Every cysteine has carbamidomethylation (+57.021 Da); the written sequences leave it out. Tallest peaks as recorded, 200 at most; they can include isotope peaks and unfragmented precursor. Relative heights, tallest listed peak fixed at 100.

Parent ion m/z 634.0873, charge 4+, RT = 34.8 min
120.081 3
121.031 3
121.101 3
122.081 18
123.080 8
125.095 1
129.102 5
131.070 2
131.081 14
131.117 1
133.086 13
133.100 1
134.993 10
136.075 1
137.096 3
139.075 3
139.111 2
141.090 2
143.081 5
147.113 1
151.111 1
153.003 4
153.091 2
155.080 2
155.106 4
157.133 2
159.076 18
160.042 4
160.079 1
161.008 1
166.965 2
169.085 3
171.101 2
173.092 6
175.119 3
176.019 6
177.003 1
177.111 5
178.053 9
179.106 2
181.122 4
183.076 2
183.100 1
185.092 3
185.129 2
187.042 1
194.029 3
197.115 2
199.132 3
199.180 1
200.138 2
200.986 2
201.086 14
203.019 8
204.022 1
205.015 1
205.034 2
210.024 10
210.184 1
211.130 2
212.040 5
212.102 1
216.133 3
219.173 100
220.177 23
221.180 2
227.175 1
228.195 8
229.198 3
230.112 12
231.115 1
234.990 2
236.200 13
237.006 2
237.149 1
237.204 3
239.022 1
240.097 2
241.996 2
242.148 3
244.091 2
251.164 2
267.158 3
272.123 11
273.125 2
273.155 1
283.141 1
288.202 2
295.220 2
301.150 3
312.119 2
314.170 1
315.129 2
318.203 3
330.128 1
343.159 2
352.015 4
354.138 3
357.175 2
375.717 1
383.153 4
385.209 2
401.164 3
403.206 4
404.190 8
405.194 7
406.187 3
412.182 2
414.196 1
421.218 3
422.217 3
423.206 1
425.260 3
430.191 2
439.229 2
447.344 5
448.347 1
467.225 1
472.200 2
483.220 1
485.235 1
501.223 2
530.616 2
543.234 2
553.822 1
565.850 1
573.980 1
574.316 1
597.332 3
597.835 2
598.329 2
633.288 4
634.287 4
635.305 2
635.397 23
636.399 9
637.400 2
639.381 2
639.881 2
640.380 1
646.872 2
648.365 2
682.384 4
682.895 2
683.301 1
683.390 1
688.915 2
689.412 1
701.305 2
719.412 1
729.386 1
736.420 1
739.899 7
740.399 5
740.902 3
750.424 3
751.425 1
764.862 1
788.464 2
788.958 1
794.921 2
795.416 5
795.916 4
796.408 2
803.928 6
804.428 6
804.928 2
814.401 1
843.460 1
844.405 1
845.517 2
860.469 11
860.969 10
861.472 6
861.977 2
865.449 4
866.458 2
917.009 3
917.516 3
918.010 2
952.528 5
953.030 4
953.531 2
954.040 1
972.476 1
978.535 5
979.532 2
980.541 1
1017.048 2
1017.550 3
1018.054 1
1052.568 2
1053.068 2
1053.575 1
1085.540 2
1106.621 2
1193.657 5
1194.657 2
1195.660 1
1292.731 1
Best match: SAAAEAEAILQDAVSKLDDPLHLR
Assignment confidence: very strong, 99%
Modified residues: none | Calculated monoisotopic mass: 2532.3184 Da | Precursor mass error: +0.7 ppm | Cleavages seen: 21 of 23 | From protein: Huntingtin-interacting protein 1-related protein (Hip1r, Q9JKY5) | Residues: 626-649 | Protein's organism: Mus musculus | Precursor neutral mass: 2532.320 Da | Order not fixed by the main ion series: S1-A2, P20-L21
Peak identities: 131.081 a2, 159.076 b2, 160.079 b2 M+1, 175.119 y1, 212.102 b3-H2O, 230.112 b3, 231.115 b3 M+1, 272.123 internal AAE, 273.125 internal AAE M+1, 273.155 a4, 283.141 b4-H2O, 288.202 y2, 301.150 b4, 312.119 internal EAE-H2O, 314.170 internal EAI, 315.129 internal QDA, 318.203 y5(2+), 330.128 internal EAE, 343.159 internal AAAE, 357.175 internal LQD, 375.717 y6(2+), 385.209 internal AEAI, 401.164 internal AEAE, 412.182 b5-H2O, 414.196 internal QDAV, 425.260 y3, 430.191 b5, 483.220 b6-H2O, 501.223 b6, 553.822 y9(2+), 573.980 y15(3+), 574.316 y15(3+) M+1, 597.332 y10(2+), 597.835 y10(2+) M+1, 646.872 y11(2+), 682.384 y12(2+), 683.301 b8-H2O, 701.305 b8, 739.899 y13(2+), 740.399 y13(2+) M+1, 740.902 y13(2+) M+2, 750.424 y6, 751.425 y6 M+1, 794.921 y14-H2O(2+), 795.416 y14-NH3(2+), 795.916 y14-NH3(2+) M+1, 803.928 y14(2+), 804.428 y14(2+) M+1, 804.928 y14(2+) M+2, 860.469 y15(2+), 860.969 y15(2+) M+1, 861.472 y15(2+) M+2, 861.977 y15(2+) M+3, 865.449 y7, 866.458 y7 M+1, 917.009 y16(2+), 917.516 y16(2+) M+1, 918.010 y16(2+) M+2, 952.528 y17(2+), 953.030 y17(2+) M+1, 953.531 y17(2+) M+2, 954.040 y17(2+) M+3, 978.535 y8, 979.532 y8 M+1, 980.541 y8 M+2, 1017.048 y18(2+), 1017.550 y18(2+) M+1, 1018.054 y18(2+) M+2, 1052.568 y19(2+), 1053.068 y19(2+) M+1, 1053.575 y19(2+) M+2, 1106.621 y9, 1193.657 y10, 1194.657 y10 M+1, 1195.660 y10 M+2, 1292.731 y11

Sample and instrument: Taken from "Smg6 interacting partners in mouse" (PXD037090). Species of origin: Mus musculus. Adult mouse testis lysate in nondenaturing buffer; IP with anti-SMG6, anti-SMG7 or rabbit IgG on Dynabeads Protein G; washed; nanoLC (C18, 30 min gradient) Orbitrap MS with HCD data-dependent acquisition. Recorded for this sample: material: testis lysate; treatment: immunoprecipitation with anti-SMG7. Peptides were generated by digestion with trypsin. MS instrument: LTQ Orbitrap Elite | fragmentation: HCD.